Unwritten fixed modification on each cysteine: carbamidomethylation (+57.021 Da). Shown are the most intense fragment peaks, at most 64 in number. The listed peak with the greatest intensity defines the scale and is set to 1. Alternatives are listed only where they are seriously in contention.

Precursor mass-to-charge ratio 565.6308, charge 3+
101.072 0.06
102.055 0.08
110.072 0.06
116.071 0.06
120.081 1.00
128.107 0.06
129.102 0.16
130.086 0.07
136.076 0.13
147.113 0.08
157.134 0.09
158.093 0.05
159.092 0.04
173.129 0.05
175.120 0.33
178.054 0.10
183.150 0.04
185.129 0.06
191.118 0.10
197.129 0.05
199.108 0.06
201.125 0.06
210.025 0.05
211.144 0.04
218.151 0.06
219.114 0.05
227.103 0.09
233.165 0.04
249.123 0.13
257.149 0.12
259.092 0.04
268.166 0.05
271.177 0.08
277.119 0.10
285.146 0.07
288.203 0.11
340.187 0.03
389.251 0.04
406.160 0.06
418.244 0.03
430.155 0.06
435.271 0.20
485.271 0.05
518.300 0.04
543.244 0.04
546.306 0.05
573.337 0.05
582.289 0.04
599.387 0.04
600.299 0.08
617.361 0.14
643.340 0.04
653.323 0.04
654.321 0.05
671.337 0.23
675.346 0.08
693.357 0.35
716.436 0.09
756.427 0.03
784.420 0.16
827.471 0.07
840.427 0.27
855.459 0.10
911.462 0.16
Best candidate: KLQDDALAFEEFLR - confident, 99%
Mods: none | Molecular formula: C77H119N19O24 | Monoisotopic mass: 1693.8675 Da | Explained intensity: 67% | Order taken from the database: K1-D4
Fragment matches: 101.072 -> imm. Q, 102.055 -> imm. E, 120.081 -> imm. F, 157.134 -> internal AL-CO, 158.093 -> y(1)-NH3, 175.120 -> y(1), 185.129 -> internal AL, 191.118 -> internal AF-CO, 219.114 -> internal AF, 249.123 -> internal FE-CO, 259.092 -> internal EE, 271.177 -> y(2)-NH3, 277.119 -> internal FE, 288.203 -> y(2), 406.160 -> internal FEE, 418.244 -> y(3)-NH3, 430.155 -> internal QDDA, 435.271 -> y(3), 485.271 -> b(4), 546.306 -> y(4)-H2O, 582.289 -> b(5)-H2O, 600.299 -> b(5), 643.340 -> a(6), 653.323 -> b(6)-H2O, 671.337 -> b(6), 675.346 -> y(5)-H2O, 693.357 -> y(5), 756.427 -> a(7), 784.420 -> b(7), 840.427 -> y(6), 855.459 -> b(8), 911.462 -> y(7)

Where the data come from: The analysed material came from Homo sapiens. Part of the Human Proteome Project chromosome-centric effort to find missing proteins in ejaculated human spermatozoa. Sperm proteins were fractionated and analysed by shotgun LC-MS/MS, with candidate missing proteins validated by targeted LC-SRM and antibody-based methods. Sample details: material: ejaculated spermatozoa. Protease used: trypsin. Method used for fragmentation: HCD.